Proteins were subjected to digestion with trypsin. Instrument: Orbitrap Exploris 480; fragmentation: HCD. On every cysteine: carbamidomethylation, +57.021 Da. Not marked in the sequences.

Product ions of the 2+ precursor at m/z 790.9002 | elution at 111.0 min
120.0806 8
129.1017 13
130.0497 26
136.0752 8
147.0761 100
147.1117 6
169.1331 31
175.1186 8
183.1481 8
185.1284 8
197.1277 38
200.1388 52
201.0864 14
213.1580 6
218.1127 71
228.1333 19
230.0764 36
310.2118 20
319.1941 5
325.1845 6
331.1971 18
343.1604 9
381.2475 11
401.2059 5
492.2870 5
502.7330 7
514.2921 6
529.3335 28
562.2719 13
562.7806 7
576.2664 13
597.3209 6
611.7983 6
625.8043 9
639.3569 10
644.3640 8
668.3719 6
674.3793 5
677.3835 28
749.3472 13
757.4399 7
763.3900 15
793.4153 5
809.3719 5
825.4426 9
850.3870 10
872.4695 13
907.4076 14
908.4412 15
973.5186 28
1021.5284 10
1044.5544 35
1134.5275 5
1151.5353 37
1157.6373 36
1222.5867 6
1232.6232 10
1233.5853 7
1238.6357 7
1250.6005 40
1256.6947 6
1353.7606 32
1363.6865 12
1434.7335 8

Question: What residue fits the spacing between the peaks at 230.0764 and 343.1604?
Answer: That is a gap of 113.0840, so it matches leucine or isoleucine (L/I) (residue mass 113.0841).

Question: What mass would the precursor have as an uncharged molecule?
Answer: Subtract 1.00728 from the m/z and multiply the result by 2: 1579.786 Da.

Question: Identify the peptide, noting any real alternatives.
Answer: DNIDKYTGPFVLAQ [0.99]

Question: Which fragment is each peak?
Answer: 147.0761 = y1, 218.1127 = y2, 1250.6005 = b11, 1151.5353 = b10, 230.0764 = b2, 130.0497 = y1-NH3, 331.1971 = y3, 201.0864 = y2-NH3, 907.4076 = b8, 576.2664 = b10^2+, 749.3472 = b6, 1363.6865 = b12, 850.3870 = b7, 625.8043 = b11^2+, 343.1604 = b3, 136.0752 = imm. Y, 185.1284 = int LA, 1434.7335 = b13, 120.0806 = imm. F, 1238.6357 = y11, 502.7330 = b9^2+, 1233.5853 = b11-NH3, 213.1580 = int VL, 674.3793 = y6
Likely co-fragmented peptide: NIPVLATDIDPIATK (2+, m/z 790.95): 147.1117 = y1, 228.1333 = b2, 319.1941 = y3, 325.1845 = b3, 529.3335 = y5, 644.3640 = y6, 757.4399 = y7, 872.4695 = y8, 973.5186 = y9, 1044.5544 = y10, 1157.6373 = y11, 1353.7606 = y13